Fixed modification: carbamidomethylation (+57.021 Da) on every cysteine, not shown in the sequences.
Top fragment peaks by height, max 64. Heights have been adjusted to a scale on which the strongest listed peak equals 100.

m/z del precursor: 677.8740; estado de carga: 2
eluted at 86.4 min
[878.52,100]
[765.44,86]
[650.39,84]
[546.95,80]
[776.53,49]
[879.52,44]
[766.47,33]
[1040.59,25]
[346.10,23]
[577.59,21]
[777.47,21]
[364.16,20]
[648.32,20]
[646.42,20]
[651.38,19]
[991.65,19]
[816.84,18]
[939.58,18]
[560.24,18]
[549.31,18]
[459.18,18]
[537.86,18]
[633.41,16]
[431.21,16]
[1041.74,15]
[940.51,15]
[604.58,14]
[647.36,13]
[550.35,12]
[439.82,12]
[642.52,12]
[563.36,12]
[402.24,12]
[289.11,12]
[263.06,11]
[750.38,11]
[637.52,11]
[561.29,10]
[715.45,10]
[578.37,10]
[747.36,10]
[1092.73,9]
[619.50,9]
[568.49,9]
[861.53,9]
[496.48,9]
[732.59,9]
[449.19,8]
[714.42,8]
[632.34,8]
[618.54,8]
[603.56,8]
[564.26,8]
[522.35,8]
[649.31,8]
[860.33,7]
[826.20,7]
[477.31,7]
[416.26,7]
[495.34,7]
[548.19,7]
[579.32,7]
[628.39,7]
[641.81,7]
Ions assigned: y3 at 416.26; y4 at 563.36; y5 at 650.39; y6 at 765.44; y7 at 878.52; y7^2 at 439.82; y8 at 991.65; y8^2 at 496.48; y9 at 1092.73; y9^2 at 546.95; y10^2 at 604.58; b2 at 263.06; b3 at 364.16; b4 at 477.31; b8 at 939.58; y5-NH3 at 633.41; y7-NH3 at 861.53; b3-H2O at 346.10; b4-H2O at 459.18; a4 at 449.19; y5 M+1 at 651.38; y6 M+1 at 766.47; y7 M+1 at 879.52
Sequence: FDTIIDSFIRK [0.99]
PTMs: none
Elemental formula: C63H99N15O18
Calculated mass: 1353.7293 Da
Error: +3.1 ppm
Share of listed intensity explained: 56%
Backbone bonds with an ion: 8 of 10
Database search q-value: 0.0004
From protein: Surface lipoprotein (p65, Q5ZZN0)
Measured neutral mass: 1353.733 Da
Residues whose order the peaks leave open: I9-K11

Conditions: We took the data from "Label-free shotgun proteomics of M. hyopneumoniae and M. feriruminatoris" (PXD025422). The study covers Mesomycoplasma hyopneumoniae 232 and Mycoplasma feriruminatoris. Washed cell pellets lysed in urea or SDS (FASP) buffer, reduced, alkylated, digested with Lys-C then trypsin, C18 desalted; nanoLC C18 120 min gradient on LTQ-Orbitrap Velos Pro, positive DDA top-20 CID. Sample details: strain: 232; material: cells; medium: Hayflick medium without glucose with 0.5% sodium pyruvate; time: 48 h growth. Digestion protease: trypsin. Precursors were fragmented using CID; instrument: LTQ Orbitrap Velos. Expect fragment mass errors of up to 0.5 m/z.